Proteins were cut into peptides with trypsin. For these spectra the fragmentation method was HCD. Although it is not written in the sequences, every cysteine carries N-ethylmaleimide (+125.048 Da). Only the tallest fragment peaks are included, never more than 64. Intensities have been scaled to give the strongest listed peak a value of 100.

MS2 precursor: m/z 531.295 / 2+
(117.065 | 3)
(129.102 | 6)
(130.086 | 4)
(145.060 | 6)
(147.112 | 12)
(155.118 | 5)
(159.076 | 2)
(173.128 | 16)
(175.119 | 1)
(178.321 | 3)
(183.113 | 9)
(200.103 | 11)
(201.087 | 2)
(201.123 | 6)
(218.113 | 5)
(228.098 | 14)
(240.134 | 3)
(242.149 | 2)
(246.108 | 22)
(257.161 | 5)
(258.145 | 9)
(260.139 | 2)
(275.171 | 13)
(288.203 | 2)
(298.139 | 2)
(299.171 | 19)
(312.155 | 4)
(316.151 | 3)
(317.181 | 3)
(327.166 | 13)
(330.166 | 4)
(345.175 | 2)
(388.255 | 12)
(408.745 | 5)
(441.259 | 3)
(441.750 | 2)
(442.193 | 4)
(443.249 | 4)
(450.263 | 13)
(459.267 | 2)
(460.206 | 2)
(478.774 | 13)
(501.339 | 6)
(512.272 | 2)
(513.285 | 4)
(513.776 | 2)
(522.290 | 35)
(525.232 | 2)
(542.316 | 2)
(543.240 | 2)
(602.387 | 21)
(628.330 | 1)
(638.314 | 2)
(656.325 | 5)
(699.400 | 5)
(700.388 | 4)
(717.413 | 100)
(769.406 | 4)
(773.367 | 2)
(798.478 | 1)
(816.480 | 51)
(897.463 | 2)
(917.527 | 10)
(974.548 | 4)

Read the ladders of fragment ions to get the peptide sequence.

The 2+ precursor ion, m/z 531.295, has neutral mass 1060.575 Da.

y series, read from the C-terminus, beginning at water plus a proton (19.018):
y1 147.112: +128.094 = K
y2 275.171: +128.059 = Q
y3 388.255: +113.084 = L/I
y4 501.339: +113.084 = L/I
y5 602.387: +101.048 = T
y6 717.413: +115.026 = D
y7 816.480: +99.067 = V
y8 917.527: +101.047 = T
y9 974.548: +57.021 = G
End of the y ladder to MH+: 87.03 = S

Start at 1.007 (a proton) and follow the b series from the N-terminus:
b2 145.060: +144.053 = a gap consistent with G + S
b3 246.108: +101.048 = T
b4 345.175: +99.067 = V
b5 460.206: +115.031 = D

The peptide assignment is SGTVDTLLQK, for which the calculated mass is 1060.576 Da. These steps cannot tell L from I.

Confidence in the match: 99%
Fragment assignments:
117.065 a2
129.102 y1-H2O
130.086 y1-NH3
145.060 b2
147.112 y1
159.076 internal GT
173.128 internal TV-CO
183.113 internal TV-H2O
201.123 internal TV
218.113 a3
228.098 b3-H2O
242.149 internal LQ
246.108 b3
257.161 y2-H2O
258.145 y2-NH3
275.171 y2
298.139 internal TVD-H2O
312.155 internal DTL-H2O
316.151 internal TVD
317.181 a4
327.166 b4-H2O
330.166 internal DTL
345.175 b4
388.255 y3
408.745 y7^2
442.193 b5-H2O
443.249 internal DTLL
450.263 y8-H2O^2
459.267 y8^2
460.206 b5
478.774 y9-H2O^2
501.339 y4
522.290 precursor-H2O^2
543.240 b6-H2O
602.387 y5
656.325 b7-H2O
699.400 y6-H2O
700.388 y6-NH3
717.413 y6
769.406 b8-H2O
798.478 y7-H2O
816.480 y7
897.463 b9-H2O
917.527 y8
974.548 y9